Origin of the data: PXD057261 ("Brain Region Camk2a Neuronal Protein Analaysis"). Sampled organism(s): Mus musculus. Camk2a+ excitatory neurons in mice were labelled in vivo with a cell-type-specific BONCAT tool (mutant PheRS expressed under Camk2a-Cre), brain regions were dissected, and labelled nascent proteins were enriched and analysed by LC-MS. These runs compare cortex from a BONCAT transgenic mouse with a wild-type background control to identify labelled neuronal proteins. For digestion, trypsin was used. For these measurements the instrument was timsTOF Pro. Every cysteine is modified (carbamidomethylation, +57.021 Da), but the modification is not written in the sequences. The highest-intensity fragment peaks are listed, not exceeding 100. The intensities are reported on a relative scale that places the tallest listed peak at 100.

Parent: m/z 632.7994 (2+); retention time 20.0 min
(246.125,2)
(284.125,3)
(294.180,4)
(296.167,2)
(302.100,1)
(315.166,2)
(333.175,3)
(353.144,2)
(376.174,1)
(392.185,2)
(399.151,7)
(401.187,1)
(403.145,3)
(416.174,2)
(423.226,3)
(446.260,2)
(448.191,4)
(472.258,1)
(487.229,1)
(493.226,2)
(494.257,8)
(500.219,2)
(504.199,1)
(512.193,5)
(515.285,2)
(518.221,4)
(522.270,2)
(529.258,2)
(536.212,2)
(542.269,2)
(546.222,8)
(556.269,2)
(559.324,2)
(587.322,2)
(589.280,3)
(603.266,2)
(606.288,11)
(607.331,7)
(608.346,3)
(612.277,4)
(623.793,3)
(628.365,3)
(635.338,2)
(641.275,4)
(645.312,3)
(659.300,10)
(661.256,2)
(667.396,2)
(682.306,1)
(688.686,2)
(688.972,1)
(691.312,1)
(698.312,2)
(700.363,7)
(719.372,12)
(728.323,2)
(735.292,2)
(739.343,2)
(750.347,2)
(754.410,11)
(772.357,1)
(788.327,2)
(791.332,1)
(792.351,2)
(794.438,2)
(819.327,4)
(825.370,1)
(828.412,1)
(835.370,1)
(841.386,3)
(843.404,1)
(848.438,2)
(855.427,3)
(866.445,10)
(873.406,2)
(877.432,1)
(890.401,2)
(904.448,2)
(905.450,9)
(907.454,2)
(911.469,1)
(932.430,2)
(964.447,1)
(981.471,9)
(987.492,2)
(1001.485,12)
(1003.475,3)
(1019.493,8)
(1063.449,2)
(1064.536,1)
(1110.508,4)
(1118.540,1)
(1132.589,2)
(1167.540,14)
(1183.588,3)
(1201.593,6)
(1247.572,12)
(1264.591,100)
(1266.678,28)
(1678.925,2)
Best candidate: PGEDFLCLEGK
Certainty: 0.99
Calculated mass: 1263.5805 Da; Error: +2.9 ppm; Matched intensity: 46%; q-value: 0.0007; Peptide ends: one end was not made by the enzyme; Order not fixed by the main ion series: E9-K11
Peaks accounted for: 1264.591 precursor; 1167.540 y10; 719.372 y6; 606.288 y5; 659.300 b6; 866.445 y7; 981.471 y8; 546.222 b5; 399.151 b4; 819.327 b7; 1110.508 y9; 518.221 a5; 333.175 y3; 623.793 precursor-H2O^2; 284.125 b3; 932.430 b8; 315.166 y3-H2O; 446.260 y4; 848.438 y7-H2O; 964.447 y8-NH3; 302.100 internal GED